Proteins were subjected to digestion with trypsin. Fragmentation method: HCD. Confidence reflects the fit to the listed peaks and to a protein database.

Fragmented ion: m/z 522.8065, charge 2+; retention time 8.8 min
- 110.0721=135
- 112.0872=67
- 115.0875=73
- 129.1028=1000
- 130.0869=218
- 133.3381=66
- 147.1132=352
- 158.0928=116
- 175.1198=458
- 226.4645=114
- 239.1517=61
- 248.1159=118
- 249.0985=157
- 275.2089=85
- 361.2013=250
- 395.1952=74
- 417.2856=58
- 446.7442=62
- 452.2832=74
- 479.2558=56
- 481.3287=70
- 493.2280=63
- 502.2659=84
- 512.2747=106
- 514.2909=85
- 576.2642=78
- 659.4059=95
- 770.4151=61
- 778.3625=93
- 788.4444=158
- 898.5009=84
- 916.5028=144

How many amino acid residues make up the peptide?
Number of residues: 9.

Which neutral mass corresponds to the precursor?
Result 1043.598 Da; calc: (m/z − 1.00728) × 2.

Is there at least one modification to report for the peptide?
None to report.

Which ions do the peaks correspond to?
y(1)-H2O at 129.1028; y(1) at 147.1132; y(1)-NH3 at 130.0869; y(7) at 788.4444; y(8) at 916.5028; y(6) at 659.4059; y(2) at 275.2089; precursor-NH3++ at 514.2909; b(8) at 898.5009; b(2)-H2O at 239.1517; b(7) at 770.4151; y(4) at 417.2856

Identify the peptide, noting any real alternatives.
KQELEAAKK - 99%

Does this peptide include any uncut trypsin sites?
The missed-cleavage count is 2, with no cut after K1 and K8.

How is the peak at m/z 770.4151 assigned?
m/z 770.4151 represents b(7), namely the first 7 residues (KQELEAA), charge 1+.

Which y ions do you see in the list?
y1, y2, y4, y6, y7 and y8.